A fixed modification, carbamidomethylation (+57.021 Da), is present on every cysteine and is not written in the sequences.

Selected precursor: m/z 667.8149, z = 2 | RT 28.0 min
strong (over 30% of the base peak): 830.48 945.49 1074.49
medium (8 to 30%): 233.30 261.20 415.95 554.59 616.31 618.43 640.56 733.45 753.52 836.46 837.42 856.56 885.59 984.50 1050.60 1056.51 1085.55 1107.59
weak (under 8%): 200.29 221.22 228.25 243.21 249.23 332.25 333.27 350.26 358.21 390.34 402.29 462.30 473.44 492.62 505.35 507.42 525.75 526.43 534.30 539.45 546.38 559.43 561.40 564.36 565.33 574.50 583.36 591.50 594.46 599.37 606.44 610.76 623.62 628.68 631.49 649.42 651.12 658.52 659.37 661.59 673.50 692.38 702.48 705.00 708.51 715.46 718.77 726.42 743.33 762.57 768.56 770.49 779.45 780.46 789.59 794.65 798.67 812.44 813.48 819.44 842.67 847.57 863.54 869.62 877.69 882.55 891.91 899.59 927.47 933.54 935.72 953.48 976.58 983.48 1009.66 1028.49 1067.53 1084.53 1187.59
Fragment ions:
333.27: y3 +GTR
462.30: y4 +E
561.40: y5 +V
618.43: y6 +G
733.45: y7 +D
830.48: y8 +P
415.95: y8^2
945.49: y9 +D
1074.49: y10 +E
1187.59: y11 +L
261.20: b2 +FL
390.34: b3 +E
505.35: b4 +D
715.46: y7-18
813.48: y8-17
927.47: y9-18
1056.51: y10-18
984.50: b9-18
233.30: a2
Proposed sequence: FLEDPDGVEGTR (0.99)
Modified residues: none
Theoretical neutral mass: 1333.6150 Da
Error: +0.2 ppm
Matched intensity: 49%
Backbone bonds with an ion: 9 of 11
Measured neutral mass: 1333.615 Da
Stretches of unproven order: G10-R12

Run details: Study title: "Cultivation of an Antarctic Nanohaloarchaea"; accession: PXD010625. The digest was prepared with trypsin. Spectra from Orbitrap Fusion Lumos. MS2 resolution: low (0.5 m/z tolerance).